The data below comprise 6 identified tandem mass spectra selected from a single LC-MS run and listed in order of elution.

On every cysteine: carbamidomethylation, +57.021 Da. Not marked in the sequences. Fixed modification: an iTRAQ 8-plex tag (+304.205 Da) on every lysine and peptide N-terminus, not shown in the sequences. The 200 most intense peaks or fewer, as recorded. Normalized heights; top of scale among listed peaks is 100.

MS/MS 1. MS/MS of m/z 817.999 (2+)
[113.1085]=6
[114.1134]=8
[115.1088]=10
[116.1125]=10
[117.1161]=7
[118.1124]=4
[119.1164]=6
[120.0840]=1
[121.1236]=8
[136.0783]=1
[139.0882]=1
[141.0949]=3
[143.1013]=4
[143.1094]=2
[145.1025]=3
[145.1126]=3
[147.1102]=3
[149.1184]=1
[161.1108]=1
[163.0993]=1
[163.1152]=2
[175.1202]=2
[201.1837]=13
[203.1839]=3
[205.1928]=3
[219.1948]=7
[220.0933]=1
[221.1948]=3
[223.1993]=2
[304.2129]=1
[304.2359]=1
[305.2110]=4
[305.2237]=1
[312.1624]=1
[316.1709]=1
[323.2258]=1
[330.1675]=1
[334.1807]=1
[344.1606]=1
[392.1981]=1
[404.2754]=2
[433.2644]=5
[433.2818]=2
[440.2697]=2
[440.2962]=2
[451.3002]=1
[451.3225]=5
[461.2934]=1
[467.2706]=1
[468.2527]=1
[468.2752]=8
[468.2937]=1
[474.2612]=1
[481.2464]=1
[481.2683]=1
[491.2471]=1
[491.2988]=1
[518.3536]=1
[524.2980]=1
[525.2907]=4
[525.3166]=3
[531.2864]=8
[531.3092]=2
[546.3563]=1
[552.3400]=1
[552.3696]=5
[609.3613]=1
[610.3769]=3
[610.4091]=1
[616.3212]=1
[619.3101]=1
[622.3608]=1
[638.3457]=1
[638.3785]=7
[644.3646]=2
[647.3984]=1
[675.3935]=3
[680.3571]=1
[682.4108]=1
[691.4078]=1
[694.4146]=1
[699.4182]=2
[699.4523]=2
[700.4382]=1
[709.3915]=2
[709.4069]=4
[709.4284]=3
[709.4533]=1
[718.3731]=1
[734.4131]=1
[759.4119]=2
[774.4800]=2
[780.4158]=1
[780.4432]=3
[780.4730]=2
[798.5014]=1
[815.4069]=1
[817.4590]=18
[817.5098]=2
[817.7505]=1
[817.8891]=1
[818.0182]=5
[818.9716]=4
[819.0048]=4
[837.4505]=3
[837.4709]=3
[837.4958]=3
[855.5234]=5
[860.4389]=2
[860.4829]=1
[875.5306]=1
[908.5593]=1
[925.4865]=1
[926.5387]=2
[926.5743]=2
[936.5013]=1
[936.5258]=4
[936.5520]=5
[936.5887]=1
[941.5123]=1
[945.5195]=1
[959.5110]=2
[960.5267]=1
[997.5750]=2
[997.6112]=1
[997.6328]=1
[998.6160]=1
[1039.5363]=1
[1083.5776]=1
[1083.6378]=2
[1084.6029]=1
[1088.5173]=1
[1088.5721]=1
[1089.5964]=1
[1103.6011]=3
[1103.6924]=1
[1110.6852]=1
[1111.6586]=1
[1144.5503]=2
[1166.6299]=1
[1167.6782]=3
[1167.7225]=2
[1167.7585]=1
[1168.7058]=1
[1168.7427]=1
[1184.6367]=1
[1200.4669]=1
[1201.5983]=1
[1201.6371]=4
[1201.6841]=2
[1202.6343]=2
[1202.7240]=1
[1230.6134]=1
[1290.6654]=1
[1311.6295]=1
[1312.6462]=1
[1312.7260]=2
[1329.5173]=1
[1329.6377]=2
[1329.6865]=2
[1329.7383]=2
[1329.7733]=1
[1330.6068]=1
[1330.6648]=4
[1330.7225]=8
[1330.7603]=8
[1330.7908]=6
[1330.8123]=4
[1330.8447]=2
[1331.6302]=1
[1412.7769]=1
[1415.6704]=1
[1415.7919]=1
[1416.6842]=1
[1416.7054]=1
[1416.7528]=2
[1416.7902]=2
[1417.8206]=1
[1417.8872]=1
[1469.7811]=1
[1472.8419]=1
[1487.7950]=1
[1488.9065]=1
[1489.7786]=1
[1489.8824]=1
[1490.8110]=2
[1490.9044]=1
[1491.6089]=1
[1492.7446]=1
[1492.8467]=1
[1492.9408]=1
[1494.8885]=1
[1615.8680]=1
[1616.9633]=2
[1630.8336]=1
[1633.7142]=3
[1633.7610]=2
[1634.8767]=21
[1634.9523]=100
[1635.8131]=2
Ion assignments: [(451.32, "y1"), (552.37, "y2"), (798.50, "y4"), (855.52, "y5"), (926.57, "y6"), (997.61, "y7"), (1110.69, "y8"), (1167.72, "y9"), (468.28, "b1"), (525.29, "b2"), (638.38, "b3"), (709.43, "b4"), (780.44, "b5"), (837.47, "b6"), (936.55, "b7"), (682.41, "y3-17"), (908.56, "y6-18"), (691.41, "b4-18"), (1166.63, "b9-18"), (610.38, "a3"), (136.08, "immonium Y"), (305.21, "whole tag"), (113.11, "reporter ion"), (114.11, "reporter ion"), (115.11, "reporter ion"), (116.11, "reporter ion"), (117.12, "reporter ion"), (118.11, "reporter ion"), (119.12, "reporter ion")]
Putative peptide: YGLAAGVFTK
Confidence in the match: 0.90

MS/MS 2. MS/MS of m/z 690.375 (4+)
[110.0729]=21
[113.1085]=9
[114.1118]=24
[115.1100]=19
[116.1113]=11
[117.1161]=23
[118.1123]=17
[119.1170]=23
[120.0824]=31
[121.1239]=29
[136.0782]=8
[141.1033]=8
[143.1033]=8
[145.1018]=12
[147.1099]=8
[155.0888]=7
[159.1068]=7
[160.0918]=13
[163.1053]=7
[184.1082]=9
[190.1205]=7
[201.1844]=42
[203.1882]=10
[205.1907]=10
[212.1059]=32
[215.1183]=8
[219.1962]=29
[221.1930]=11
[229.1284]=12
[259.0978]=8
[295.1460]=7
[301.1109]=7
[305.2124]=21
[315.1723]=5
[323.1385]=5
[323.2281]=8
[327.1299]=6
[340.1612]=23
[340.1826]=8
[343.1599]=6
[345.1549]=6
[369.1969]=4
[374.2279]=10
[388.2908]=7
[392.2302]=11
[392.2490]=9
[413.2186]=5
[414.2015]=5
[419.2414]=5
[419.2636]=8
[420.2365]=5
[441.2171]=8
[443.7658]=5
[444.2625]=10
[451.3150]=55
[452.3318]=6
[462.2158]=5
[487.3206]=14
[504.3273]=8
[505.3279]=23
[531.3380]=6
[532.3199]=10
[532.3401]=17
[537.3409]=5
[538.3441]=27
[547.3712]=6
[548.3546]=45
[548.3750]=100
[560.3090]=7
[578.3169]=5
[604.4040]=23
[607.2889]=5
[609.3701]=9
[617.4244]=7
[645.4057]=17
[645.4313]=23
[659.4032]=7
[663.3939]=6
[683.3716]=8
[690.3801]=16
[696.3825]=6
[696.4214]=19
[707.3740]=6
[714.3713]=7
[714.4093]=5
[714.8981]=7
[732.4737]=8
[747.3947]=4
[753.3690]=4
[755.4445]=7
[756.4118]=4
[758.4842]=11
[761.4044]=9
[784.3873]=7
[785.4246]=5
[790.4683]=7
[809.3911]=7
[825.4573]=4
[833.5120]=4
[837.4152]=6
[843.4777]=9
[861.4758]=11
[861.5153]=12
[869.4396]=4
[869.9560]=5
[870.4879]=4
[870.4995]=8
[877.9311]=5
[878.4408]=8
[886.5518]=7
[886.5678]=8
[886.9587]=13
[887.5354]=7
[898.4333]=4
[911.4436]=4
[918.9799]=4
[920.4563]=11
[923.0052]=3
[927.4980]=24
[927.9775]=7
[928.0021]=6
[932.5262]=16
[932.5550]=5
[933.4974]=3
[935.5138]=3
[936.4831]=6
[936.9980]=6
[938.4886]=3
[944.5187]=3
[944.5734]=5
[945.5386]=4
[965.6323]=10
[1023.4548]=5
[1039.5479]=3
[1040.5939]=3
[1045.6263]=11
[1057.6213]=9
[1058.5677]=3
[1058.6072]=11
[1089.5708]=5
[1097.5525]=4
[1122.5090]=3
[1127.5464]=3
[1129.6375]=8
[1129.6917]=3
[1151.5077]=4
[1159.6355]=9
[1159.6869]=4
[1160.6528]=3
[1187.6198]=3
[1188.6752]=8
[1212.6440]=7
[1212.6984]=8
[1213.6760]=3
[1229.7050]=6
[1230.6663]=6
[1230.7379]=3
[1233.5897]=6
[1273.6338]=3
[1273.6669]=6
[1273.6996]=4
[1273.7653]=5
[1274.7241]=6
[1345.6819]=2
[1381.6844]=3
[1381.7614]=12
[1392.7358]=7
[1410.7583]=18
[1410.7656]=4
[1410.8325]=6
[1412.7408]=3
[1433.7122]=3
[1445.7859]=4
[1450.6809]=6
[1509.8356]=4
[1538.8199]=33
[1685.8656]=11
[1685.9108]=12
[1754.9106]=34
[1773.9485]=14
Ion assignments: [(451.32, "y1"), (548.38, "y2"), (790.47, "y4"), (887.54, "y5"), (444.26, "y5(2+)"), (392.25, "b1"), (505.33, "b2"), (604.40, "b3"), (861.52, "b5"), (932.53, "b6"), (1045.63, "b7"), (1273.70, "b9"), (1410.76, "b10"), (1538.82, "b11"), (1685.91, "b12"), (886.96, "b13(2+)"), (936.48, "b14(2+)"), (531.34, "y2-17"), (659.40, "y3-17"), (870.50, "y5-17"), (487.32, "b2-18"), (843.48, "b5-18"), (1392.74, "b10-18"), (761.40, "b11-17(2+)"), (1754.91, "b13-18"), (878.44, "b13-17(2+)"), (927.50, "b14-18(2+)"), (927.98, "b14-17(2+)"), (1097.55, "b17-17(2+)"), (690.38, "precursor(4+)"), (340.16, "int PNQ"), (110.07, "immonium H"), (305.21, "whole tag"), (113.11, "reporter ion"), (114.11, "reporter ion"), (115.11, "reporter ion"), (116.11, "reporter ion"), (117.12, "reporter ion"), (118.11, "reporter ion"), (119.12, "reporter ion"), (928.00, "b14-18(2+) M+1")]
Putative peptide: SLVQEALNNHQFSVPNQPK
Confidence in the match: 0.99

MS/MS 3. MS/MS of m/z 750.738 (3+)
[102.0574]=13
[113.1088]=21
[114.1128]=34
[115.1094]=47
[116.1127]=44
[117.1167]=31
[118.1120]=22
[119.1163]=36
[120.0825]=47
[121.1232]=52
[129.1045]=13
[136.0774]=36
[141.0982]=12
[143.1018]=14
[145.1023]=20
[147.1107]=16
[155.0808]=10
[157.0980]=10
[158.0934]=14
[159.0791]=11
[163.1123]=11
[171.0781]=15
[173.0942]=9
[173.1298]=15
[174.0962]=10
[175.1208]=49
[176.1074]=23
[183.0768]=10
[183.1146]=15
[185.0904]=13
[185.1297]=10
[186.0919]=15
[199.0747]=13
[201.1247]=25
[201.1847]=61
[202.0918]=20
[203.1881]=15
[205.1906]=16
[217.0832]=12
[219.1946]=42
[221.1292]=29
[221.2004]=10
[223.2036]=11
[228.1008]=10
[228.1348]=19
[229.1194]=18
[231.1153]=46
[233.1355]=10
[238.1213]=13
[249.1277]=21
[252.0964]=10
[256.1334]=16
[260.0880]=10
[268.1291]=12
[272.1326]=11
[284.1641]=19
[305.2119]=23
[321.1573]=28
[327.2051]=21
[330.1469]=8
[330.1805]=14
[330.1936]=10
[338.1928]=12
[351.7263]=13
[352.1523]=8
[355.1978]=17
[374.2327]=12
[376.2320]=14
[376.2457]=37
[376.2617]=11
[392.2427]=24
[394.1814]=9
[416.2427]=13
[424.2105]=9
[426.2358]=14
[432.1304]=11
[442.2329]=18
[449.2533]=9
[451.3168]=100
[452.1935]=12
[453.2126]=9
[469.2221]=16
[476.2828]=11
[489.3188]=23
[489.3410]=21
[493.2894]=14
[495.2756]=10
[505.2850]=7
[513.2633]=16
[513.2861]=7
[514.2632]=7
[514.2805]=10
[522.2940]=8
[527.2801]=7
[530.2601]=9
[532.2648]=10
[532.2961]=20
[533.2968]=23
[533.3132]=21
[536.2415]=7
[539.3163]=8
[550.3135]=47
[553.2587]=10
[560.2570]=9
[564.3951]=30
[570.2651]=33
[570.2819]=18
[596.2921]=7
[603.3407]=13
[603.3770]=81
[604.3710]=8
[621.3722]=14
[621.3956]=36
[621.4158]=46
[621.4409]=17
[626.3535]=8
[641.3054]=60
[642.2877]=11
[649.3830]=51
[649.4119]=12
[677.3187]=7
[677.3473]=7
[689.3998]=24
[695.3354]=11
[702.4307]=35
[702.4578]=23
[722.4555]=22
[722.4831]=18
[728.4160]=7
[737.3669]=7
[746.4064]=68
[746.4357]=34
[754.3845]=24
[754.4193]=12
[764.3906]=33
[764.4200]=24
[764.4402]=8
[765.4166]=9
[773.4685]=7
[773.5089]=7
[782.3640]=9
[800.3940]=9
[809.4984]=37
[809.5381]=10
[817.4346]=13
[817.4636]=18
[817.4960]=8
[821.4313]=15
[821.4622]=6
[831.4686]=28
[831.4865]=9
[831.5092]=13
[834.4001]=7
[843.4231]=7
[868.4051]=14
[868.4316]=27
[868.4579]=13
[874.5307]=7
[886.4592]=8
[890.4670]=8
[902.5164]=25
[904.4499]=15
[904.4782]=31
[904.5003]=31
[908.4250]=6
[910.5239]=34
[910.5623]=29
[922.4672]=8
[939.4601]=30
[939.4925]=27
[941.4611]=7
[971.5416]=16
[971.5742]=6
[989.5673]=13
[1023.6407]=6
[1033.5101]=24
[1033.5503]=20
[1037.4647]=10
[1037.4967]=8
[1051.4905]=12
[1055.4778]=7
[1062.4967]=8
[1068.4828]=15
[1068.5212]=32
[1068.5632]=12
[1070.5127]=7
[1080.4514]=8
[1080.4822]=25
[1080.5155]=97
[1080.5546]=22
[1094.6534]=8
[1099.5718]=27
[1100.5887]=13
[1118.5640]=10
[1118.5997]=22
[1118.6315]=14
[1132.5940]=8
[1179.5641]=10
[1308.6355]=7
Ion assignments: [(175.12, "y1"), (476.28, "y4"), (533.30, "y5"), (689.40, "y7"), (746.41, "y8"), (817.46, "y9"), (904.48, "y10"), (1033.51, "y11"), (1132.59, "y12"), (376.25, "b1"), (489.34, "b2"), (603.38, "b3"), (702.46, "b4"), (831.49, "b5"), (902.52, "b6"), (989.57, "b7"), (1118.60, "b8"), (158.09, "y1-17"), (728.42, "y8-18"), (886.46, "y10-18"), (971.54, "b7-18"), (1100.59, "b8-18"), (874.53, "a6"), (305.21, "whole tag"), (113.11, "reporter ion"), (114.11, "reporter ion"), (115.11, "reporter ion"), (116.11, "reporter ion"), (117.12, "reporter ion"), (118.11, "reporter ion"), (119.12, "reporter ion")]
Putative peptide: ALNVEASEVESAGGVGTSLR
Confidence in the match: 0.99
Probably mixed in: STGVDGSGDVEANLATMYR [z=3] - y3 469.22, b2 493.29, b3 550.31, y5 641.31, b4 649.38, b6 821.43, y7 868.43, y9 1068.52, b9 1080.52

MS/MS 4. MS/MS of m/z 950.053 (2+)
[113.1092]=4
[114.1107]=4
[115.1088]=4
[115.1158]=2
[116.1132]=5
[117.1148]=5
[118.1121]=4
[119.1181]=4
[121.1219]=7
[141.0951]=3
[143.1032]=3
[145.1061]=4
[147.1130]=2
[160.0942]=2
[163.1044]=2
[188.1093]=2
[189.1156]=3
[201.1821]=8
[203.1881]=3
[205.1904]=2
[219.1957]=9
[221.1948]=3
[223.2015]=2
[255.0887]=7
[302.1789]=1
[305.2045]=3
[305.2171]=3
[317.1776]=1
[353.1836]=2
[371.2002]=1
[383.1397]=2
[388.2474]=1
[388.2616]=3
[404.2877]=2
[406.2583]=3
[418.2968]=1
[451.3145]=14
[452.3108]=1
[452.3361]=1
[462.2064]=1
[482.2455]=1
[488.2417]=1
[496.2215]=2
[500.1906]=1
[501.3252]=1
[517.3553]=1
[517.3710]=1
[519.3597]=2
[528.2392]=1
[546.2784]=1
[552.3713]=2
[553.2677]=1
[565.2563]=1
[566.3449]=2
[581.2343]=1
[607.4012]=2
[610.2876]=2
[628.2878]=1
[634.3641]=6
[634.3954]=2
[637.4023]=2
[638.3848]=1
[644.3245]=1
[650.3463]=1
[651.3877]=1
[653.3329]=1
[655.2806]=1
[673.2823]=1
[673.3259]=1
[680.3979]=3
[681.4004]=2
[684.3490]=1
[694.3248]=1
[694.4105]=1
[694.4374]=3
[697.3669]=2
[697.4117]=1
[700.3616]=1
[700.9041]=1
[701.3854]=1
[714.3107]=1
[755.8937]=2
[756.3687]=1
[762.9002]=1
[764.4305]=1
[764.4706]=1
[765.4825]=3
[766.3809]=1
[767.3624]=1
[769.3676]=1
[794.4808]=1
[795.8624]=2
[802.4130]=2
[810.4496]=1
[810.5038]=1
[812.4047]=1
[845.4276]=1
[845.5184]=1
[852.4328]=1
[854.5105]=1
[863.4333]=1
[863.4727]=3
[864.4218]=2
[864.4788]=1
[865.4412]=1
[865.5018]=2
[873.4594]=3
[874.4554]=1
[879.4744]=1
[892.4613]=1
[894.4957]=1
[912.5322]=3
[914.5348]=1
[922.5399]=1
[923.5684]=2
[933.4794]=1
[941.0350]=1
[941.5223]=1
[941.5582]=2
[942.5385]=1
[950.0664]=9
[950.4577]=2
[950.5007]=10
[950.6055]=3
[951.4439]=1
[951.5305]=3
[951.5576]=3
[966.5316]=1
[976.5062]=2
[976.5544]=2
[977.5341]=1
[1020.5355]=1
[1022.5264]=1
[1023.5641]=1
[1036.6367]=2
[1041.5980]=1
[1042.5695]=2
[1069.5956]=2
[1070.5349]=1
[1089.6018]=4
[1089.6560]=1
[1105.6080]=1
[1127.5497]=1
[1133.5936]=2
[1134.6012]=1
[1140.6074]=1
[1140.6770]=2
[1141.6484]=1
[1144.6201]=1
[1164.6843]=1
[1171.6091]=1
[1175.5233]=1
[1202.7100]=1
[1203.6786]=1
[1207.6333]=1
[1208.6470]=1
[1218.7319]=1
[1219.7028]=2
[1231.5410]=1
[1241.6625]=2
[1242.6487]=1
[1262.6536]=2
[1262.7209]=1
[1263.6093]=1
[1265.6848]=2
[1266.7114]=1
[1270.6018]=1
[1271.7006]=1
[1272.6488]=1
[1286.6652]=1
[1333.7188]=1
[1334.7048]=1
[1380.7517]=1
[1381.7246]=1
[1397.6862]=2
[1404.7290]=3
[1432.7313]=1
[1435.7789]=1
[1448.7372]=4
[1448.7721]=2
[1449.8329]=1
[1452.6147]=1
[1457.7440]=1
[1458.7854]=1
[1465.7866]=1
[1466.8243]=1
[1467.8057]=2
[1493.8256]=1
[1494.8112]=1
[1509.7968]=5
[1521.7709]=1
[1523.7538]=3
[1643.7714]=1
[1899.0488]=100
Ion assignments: [(451.31, "y1"), (566.34, "y2"), (810.45, "y4"), (923.57, "y5"), (1036.64, "y6"), (1265.68, "y8"), (1380.75, "y9"), (1493.83, "y10"), (406.26, "b1"), (634.36, "b3"), (863.43, "b5"), (976.51, "b6"), (1089.60, "b7"), (1202.71, "b8"), (1333.72, "b9"), (1448.77, "b10"), (501.33, "b2-18"), (845.43, "b5-18"), (941.04, "precursor-18(2+)"), (941.52, "precursor-17(2+)"), (113.11, "reporter ion"), (114.11, "reporter ion"), (115.11, "reporter ion"), (115.12, "reporter ion"), (116.11, "reporter ion"), (117.11, "reporter ion"), (118.11, "reporter ion"), (119.12, "reporter ion"), (121.12, "reporter ion")]
Putative peptide: TIDNDILLMDK
Confidence in the match: 0.90

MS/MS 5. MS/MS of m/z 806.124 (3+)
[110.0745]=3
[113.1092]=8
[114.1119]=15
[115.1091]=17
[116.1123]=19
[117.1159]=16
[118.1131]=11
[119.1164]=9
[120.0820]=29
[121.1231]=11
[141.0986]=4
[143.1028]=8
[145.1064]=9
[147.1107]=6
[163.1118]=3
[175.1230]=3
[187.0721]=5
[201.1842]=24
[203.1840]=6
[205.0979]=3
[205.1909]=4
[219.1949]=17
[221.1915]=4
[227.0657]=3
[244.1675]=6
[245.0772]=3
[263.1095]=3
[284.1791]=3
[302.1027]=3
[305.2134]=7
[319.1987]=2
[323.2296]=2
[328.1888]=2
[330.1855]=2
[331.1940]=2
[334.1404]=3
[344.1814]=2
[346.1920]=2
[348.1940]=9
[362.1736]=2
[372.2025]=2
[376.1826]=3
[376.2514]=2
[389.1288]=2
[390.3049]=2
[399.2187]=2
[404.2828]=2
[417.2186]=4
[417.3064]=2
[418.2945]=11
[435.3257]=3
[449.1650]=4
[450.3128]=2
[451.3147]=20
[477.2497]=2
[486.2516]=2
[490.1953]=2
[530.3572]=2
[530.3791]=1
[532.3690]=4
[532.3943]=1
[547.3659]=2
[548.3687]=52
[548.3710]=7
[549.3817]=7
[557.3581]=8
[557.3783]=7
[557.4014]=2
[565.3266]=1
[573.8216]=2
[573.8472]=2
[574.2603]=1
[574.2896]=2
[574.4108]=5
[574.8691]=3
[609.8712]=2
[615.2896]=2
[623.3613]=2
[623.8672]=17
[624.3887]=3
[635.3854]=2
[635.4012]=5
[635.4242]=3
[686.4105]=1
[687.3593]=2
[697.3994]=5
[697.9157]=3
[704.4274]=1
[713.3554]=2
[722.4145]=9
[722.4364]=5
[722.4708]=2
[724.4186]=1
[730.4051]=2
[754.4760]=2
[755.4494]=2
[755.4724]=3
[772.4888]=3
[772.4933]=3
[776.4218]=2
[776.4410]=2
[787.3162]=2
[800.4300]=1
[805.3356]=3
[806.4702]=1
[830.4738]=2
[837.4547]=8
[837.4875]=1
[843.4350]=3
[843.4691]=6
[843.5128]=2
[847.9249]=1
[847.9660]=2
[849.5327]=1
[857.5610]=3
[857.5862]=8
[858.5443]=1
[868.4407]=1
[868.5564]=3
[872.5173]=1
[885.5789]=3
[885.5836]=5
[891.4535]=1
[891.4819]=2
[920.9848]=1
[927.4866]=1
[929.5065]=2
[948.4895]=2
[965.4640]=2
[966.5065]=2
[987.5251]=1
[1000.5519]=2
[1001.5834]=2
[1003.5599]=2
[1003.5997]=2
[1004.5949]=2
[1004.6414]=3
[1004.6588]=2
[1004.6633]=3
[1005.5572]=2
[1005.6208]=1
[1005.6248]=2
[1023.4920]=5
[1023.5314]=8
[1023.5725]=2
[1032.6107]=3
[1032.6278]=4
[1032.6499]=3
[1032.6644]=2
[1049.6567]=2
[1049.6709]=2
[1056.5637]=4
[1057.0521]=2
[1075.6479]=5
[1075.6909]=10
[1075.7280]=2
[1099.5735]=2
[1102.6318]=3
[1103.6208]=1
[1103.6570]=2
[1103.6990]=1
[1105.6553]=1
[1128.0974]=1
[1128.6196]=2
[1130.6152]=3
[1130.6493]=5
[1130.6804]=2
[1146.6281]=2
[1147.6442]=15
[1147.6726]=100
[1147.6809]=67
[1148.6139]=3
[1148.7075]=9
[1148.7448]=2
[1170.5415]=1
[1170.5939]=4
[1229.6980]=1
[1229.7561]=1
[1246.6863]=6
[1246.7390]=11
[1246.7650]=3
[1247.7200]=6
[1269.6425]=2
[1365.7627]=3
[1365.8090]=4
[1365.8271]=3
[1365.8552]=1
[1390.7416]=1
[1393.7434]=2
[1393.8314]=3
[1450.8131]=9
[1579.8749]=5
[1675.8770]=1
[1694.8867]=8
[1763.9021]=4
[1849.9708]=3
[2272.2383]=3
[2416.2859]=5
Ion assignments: [(451.31, "y1"), (548.37, "y2"), (635.40, "y3"), (722.44, "y4"), (837.45, "y5"), (966.51, "y6"), (1023.53, "y7"), (1170.59, "y8"), (1269.64, "y9"), (418.29, "b1"), (772.49, "b4"), (885.58, "b5"), (1032.65, "b6"), (1147.68, "b7"), (1246.74, "b8"), (623.87, "b8(2+)"), (1393.83, "b9"), (697.40, "b9(2+)"), (1450.81, "b10"), (1579.87, "b11"), (1694.89, "b12"), (847.97, "b12(2+)"), (891.48, "b13(2+)"), (530.36, "y2-18"), (704.43, "y4-18"), (948.49, "y6-18"), (557.38, "b2-17"), (754.48, "b4-18"), (755.47, "b4-17"), (868.56, "b5-17"), (1130.65, "b7-17"), (565.33, "b7-18(2+)"), (1229.70, "b8-17"), (1763.90, "b13-18"), (390.30, "a1"), (857.59, "a5"), (1004.66, "a6"), (1365.81, "a9"), (800.43, "precursor-17(3+)"), (334.14, "int FGE"), (376.18, "int LFD"), (389.13, "int GEDS"), (449.17, "int FGED"), (574.29, "int PTLFD"), (305.21, "whole tag"), (113.11, "reporter ion"), (114.11, "reporter ion"), (115.11, "reporter ion"), (116.11, "reporter ion"), (117.12, "reporter ion"), (118.11, "reporter ion"), (119.12, "reporter ion")]
Putative peptide: LRPTLFDVFGEDSSPK
Confidence in the match: 0.99

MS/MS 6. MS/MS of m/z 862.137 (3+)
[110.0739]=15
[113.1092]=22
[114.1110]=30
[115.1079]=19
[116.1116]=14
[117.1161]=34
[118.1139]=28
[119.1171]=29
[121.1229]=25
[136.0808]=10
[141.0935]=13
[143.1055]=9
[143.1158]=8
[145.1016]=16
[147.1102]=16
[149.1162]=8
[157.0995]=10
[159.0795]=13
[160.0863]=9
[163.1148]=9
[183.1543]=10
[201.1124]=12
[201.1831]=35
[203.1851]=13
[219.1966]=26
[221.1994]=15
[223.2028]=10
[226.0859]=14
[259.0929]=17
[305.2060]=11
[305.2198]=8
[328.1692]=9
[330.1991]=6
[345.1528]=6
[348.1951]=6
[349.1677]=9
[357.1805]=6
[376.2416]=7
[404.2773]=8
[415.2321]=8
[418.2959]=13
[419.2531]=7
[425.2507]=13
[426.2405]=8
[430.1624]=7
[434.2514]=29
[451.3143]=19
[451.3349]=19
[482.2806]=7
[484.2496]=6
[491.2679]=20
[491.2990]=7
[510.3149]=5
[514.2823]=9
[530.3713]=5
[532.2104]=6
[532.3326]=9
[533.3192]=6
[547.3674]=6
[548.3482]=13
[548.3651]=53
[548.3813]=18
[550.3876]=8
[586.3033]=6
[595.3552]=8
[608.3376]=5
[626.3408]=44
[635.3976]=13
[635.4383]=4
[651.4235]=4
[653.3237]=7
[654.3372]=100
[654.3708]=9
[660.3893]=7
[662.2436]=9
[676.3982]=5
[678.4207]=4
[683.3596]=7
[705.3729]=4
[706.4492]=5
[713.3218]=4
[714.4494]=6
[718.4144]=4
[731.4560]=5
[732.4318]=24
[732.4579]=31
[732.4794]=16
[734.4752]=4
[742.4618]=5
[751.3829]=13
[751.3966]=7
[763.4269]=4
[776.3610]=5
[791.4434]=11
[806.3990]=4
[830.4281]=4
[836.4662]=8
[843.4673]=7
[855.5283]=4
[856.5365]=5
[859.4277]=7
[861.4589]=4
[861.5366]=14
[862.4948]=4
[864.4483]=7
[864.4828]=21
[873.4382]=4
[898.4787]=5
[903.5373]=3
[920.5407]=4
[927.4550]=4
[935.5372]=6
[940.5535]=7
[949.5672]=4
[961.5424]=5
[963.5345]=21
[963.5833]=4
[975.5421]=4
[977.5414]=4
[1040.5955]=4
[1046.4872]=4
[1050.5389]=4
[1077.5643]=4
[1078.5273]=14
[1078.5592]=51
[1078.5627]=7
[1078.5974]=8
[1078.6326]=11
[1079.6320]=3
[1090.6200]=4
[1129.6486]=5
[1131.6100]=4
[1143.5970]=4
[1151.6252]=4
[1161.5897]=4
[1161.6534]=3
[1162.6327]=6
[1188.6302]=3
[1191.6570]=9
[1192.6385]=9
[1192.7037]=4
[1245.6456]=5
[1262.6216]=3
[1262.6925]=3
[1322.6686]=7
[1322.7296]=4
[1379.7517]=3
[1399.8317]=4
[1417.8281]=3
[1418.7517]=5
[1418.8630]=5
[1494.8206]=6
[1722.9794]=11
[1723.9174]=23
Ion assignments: [(451.31, "y1"), (548.37, "y2"), (635.40, "y3"), (732.46, "y4"), (975.54, "y6"), (1161.59, "y8"), (1262.62, "y9"), (434.25, "b1"), (491.27, "b2"), (654.34, "b3"), (751.40, "b4"), (864.48, "b5"), (963.53, "b6"), (1078.56, "b7"), (1191.66, "b8"), (1322.67, "b9"), (714.45, "y4-18"), (843.47, "y5-18"), (1143.60, "y8-18"), (626.34, "a3"), (935.54, "a6"), (113.11, "reporter ion"), (114.11, "reporter ion"), (115.11, "reporter ion"), (116.11, "reporter ion"), (117.12, "reporter ion"), (118.11, "reporter ion"), (119.12, "reporter ion"), (121.12, "reporter ion")]
Putative peptide: EGYPLVDIMTGENEPSPK
Confidence in the match: 0.99

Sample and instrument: Sample organism: Arachis hypogaea. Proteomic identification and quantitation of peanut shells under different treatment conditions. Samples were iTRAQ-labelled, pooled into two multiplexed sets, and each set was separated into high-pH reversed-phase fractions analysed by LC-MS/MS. The sample: run type: fraction series; material: shell; extract: high-pH reversed-phase peptide fraction; itraq channels: mixed treatment conditions. The digesting enzyme was trypsin. Instrument = TripleTOF 5600.